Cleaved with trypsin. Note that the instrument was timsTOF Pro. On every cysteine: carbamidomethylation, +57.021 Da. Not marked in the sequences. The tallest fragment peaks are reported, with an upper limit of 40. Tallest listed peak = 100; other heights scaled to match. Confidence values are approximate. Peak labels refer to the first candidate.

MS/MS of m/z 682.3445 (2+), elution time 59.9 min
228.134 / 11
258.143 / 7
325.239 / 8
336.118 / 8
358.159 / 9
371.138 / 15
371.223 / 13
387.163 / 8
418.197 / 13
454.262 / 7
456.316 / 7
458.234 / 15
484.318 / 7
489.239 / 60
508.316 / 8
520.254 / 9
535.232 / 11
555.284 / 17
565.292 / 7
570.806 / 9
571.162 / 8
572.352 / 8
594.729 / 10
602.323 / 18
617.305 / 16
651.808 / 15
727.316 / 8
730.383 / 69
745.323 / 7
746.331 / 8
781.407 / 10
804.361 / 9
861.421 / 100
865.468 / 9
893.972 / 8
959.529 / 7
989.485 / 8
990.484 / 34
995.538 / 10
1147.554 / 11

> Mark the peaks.
mz,ion
418.197,y3
489.239,y4
602.323,y5
730.383,y6
861.421,y7
989.485,y8
228.134,b3
745.323,b7-NH3
520.254,internal-LFQM
535.232,internal-FQMQ

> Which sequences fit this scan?
GGLFQMQIANER (prob. 0.99)

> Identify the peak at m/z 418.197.
m/z 418.197: y3, the last 3 residues (NER), charge 1+.

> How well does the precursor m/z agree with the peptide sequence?
Calculation gives m/z 682.3430, hence an error of +2.2 ppm.

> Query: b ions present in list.
b3.

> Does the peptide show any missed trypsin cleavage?
None.